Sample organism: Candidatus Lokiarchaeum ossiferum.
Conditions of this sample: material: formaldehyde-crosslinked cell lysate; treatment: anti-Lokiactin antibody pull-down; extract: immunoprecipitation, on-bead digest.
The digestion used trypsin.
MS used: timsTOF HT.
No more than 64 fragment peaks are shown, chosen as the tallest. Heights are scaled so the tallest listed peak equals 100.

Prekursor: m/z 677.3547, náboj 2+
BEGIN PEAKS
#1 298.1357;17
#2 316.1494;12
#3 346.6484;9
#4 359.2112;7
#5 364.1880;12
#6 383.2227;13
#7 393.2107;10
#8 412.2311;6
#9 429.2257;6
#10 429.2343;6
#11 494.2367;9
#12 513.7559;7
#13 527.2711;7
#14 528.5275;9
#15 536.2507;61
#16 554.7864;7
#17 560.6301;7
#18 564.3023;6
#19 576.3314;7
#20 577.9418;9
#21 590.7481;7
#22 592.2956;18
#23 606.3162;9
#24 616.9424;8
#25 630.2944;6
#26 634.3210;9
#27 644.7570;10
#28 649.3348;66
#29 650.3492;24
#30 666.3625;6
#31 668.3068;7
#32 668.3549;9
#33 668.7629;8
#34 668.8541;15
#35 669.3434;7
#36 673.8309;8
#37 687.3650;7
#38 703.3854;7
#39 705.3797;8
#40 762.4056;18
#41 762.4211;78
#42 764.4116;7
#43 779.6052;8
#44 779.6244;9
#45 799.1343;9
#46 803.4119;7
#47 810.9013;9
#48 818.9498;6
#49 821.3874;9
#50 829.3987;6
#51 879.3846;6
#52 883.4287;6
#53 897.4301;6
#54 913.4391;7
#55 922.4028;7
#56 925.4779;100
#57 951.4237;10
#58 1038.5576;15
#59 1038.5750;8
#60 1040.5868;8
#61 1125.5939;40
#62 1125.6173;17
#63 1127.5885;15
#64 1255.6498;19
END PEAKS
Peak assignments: 298.1357 b3-H2O+, 316.1494 b3+, 364.1880 int. SLY, 429.2343 b4+, 536.2507 y4+, 554.7864 y9-NH3++, 564.3023 a5+, 592.2956 b5+, 649.3348 y5+, 668.3549 parent-H2O++, 668.8541 parent-H2O++ 13C, 687.3650 b6-H2O+, 705.3797 b6+, 762.4211 y6+, 925.4779 y7+, 1038.5576 y8+, 1125.5939 y9+
Ranked matches: {"VESLYILTMER": 0.99}
Modifications: none | Formula: C60H100N14O19S | Calculated mass: 1352.7010 Da | Mass error: -4.5 ppm | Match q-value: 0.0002 | Observed mass: 1352.695 Da | Residues whose order the peaks leave open: V1-E2, T8-R11